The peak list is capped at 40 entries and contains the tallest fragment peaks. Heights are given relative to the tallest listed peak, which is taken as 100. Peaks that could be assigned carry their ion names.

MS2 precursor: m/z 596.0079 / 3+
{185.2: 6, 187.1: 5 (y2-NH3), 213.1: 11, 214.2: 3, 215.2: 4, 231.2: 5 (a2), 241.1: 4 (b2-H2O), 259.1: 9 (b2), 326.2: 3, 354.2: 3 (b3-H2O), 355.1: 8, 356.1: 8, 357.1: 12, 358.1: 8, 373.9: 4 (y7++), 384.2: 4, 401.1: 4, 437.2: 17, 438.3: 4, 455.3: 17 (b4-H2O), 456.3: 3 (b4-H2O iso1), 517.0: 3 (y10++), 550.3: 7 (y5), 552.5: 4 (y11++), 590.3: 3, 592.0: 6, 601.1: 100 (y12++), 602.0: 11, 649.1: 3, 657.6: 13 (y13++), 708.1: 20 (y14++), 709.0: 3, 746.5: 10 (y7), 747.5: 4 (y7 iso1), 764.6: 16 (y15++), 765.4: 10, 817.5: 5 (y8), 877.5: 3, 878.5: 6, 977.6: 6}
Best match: EEITIPASKAPVFKAGK
Assignment confidence: confident
Formula: C82H136N20O24; Mass error: -1.0 ppm; Explained intensity: 62%; Backbone bonds with an ion: 9 of 16; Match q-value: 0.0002

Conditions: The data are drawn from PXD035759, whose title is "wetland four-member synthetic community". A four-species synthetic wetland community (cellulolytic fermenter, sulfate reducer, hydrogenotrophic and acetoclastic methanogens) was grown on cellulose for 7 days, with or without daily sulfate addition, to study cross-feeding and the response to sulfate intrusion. Sample details: organism: Ruminiclostridium cellulolyticum + Desulfovibrio vulgaris + Methanospirillum hungatei + Methanosaeta concilii; strain: H10 + Hildenborough + JF-1 + GP6; material: cells (quad-culture cell pellet); medium: modified VM medium with 10 g/L cellulose. Digestion: trypsin. Instrument: LTQ Orbitrap Elite, HCD. Fragment masses are of low resolution, good to about 0.5 m/z.